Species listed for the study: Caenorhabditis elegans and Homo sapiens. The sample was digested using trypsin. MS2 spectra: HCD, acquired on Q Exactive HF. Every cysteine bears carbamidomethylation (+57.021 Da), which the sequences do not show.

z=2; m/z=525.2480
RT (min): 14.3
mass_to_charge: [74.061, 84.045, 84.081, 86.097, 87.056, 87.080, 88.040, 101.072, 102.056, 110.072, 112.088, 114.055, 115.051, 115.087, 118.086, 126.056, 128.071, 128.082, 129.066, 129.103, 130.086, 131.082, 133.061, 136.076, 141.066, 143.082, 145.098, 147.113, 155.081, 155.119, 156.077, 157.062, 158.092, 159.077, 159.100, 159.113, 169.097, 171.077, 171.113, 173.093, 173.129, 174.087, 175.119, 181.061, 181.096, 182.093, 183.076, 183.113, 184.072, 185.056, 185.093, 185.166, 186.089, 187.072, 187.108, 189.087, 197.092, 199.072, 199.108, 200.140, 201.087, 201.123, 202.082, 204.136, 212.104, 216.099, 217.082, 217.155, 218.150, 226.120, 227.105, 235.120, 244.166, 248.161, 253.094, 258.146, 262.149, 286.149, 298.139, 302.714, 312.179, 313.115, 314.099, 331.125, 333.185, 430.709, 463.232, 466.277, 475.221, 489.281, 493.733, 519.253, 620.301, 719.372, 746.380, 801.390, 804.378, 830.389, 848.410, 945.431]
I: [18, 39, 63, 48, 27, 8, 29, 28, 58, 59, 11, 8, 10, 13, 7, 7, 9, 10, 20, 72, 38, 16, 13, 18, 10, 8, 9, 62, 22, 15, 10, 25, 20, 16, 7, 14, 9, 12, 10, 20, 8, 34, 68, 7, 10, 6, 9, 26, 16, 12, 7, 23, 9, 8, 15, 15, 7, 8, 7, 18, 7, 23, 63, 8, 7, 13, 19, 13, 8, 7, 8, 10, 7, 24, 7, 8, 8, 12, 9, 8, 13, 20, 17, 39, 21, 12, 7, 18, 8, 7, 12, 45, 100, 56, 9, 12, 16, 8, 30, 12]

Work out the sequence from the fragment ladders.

The uncharged mass of the precursor at m/z 525.2480 (2+) is 1048.481 Da.

y ions read from the C-terminal end; the starting point is water plus a proton (19.018):
y1 175.119: +156.101 = R
y2 262.149: +87.030 = S
y3 333.185: +71.036 = A
y? 519.253: +186.068 = possibly W, or A + D, or E + G
y? 620.301: +101.048 = T
y? 719.372: +99.071 = V
y? 848.410: +129.038 = E
Gap from the last y ion to MH+: 201.08 = possibly N + S

The b series is read from the N-terminus and starts from a proton (1.007):
b2 202.082: +201.075 = possibly N + S
b3 331.125: +129.043 = E

These singly charged ions give only part of the sequence: <gap 201.075>EVT<gap 186.068>ASR.

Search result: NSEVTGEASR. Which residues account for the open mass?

NS weighs 201.075, for the gap of 201.075.
GE weighs 186.064, for the gap of 186.068.
Whole peptide: calculated 1048.479 Da, measured 1048.481.

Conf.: secure
Labelled peaks: {"620.30": "y6", "175.12": "y1", "202.08": "b2", "102.06": "E immonium", "719.37": "y7", "519.25": "y5", "84.05": "E-H2O immonium", "331.13": "b3", "174.09": "a2", "848.41": "y8", "87.06": "a1", "333.19": "y3", "313.12": "b3-H2O", "158.09": "y1-NH3", "74.06": "T immonium", "314.10": "b3-NH3", "184.07": "b2-H2O", "185.06": "b2-NH3", "112.09": "R-NH3 immonium", "258.15": "internal VTG", "262.15": "y2"}